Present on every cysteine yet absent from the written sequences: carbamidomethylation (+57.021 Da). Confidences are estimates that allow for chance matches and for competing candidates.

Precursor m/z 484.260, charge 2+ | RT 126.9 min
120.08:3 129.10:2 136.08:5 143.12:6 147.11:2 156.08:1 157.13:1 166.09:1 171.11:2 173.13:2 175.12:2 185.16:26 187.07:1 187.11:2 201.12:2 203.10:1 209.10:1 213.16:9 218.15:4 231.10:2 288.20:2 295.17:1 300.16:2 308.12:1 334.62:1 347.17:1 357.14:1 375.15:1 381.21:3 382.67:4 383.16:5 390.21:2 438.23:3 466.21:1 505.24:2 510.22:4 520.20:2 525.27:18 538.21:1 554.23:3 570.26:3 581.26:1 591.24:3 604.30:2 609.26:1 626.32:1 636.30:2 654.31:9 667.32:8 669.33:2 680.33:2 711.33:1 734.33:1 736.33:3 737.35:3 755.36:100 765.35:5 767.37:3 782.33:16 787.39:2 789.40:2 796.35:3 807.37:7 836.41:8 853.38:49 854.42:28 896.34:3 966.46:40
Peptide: IVTESGYAK (almost certain, 99%)
Modifications: none
Molecular formula: C43H70N10O15
Precursor neutral mass: 966.505 Da
Peptide ends: one end was not made by the enzyme
Stretches of unproven order: none
Identified fragments: y7 = 755.36 | y8 = 854.42 | a2 = 185.16 | y5 = 525.27 | b2 = 213.16 | y6 = 654.31 | y8-18 = 836.41 | Imm-Y = 136.08 | y2 = 218.15 | y4 = 438.23 | y7-18 = 737.35 | y3 = 381.21 | y1 = 147.11 | y1-18 = 129.10 | internal TE = 231.10 | y2-17 = 201.12 | y6-18 = 636.30 | internal SGY = 308.12 | internal TE-28 = 203.10 | internal TESG = 375.15

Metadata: Derived from Schaalia odontolytica. Digestion: trypsin. The mass spectrometer used for acquisition was Orbitrap Fusion.